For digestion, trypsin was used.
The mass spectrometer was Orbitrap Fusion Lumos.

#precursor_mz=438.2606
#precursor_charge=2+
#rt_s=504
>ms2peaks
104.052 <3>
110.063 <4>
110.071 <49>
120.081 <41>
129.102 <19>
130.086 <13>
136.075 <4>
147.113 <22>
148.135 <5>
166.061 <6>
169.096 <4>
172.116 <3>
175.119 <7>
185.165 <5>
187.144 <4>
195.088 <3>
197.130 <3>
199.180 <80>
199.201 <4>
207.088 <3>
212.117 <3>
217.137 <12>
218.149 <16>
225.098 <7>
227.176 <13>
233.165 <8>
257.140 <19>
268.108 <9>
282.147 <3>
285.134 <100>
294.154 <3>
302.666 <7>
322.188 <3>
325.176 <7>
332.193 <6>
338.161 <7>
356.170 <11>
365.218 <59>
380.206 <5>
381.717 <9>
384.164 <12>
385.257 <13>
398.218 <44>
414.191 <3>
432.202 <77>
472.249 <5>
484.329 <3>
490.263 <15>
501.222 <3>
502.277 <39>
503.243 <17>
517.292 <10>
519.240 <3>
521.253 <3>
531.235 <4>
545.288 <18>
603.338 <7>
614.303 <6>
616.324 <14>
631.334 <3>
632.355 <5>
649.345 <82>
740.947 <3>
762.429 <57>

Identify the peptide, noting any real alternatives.
ILFHFAK
Conf.: 99%

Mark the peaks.
110.071 [immonium H]; 120.081 [immonium F]; 129.102 [y1-H2O+]; 130.086 [y1-NH3+]; 147.113 [y1+]; 199.180 [a2+]; 218.149 [y2+]; 227.176 [b2+]; 257.140 [FH-CO internal]; 285.134 [FH internal]; 325.176 [y5++]; 356.170 [HFA internal]; 365.218 [y3+]; 381.717 [y6++]; 398.218 [LFH internal]; 432.202 [FHF internal]; 502.277 [y4+]; 503.243 [FHFA internal]; 545.288 [LFHF internal]; 649.345 [y5+]; 762.429 [y6+]